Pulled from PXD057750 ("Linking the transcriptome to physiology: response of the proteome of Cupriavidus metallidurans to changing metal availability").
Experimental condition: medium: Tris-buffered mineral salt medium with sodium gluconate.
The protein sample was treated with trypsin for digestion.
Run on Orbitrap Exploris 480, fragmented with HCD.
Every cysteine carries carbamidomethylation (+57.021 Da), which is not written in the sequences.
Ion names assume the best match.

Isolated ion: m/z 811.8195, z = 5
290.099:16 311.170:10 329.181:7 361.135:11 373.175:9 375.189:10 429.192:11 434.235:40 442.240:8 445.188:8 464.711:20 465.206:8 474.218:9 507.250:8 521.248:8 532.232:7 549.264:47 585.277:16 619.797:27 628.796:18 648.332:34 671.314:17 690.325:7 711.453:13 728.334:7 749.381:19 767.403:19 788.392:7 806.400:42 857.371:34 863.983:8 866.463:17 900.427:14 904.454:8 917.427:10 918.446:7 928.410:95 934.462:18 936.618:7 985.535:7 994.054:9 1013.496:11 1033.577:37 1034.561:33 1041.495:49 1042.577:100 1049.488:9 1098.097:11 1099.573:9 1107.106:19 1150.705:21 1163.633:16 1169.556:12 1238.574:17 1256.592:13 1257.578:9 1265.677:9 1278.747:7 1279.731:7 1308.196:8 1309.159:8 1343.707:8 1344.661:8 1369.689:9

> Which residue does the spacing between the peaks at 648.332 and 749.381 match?
Taking the difference yields 101.049, in agreement with threonine (T), residue mass 101.048.

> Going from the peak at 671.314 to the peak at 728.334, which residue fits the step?
The residue matching the gap of 57.020 is glycine (G), residue mass 57.021.

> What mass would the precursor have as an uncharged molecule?
Applying (m/z − 1.00728) × 5 yields 4054.061 Da.

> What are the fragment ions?
1042.577 y19++
928.410 b10
1041.495 b11
549.264 y5
806.400 y8
434.235 y4
1033.577 y19-H2O++
857.371 b9
648.332 y6
619.797 b13-H2O++
464.711 b10++
1107.106 y20++
749.381 y7
934.462 y9
628.796 b13++
1238.574 b13-H2O
671.314 b7
290.099 int. SSD
1163.633 y21++
585.277 b12++
1256.592 b13
1169.556 b12
1098.097 y20-H2O++
1013.496 a11
361.135 int. ASSD
429.192 b9++
917.427 y9-NH3
375.189 y7++
311.170 int. IQS-H2O
373.175 int. GTVD
994.054 y18++
1049.488 y10
1369.689 b14
1308.196 y24++
1343.707 y25++
521.248 b11++
442.240 b4
863.983 y16++
532.232 y5-NH3
788.392 y8-H2O
329.181 int. IQS
728.334 b8
985.535 y18-NH3++

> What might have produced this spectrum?
IRGN[Deamidated]GGDGEAIQSIASSDIEPFLIRPLVVDQGTVDTSAR
ID confidence: 0.90
Lower-ranked matches: nothing close

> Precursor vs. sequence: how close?
Calculation gives m/z 811.8194, hence an error of +0.1 ppm.

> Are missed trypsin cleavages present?
Cleavage did not occur after R2; the total is 1.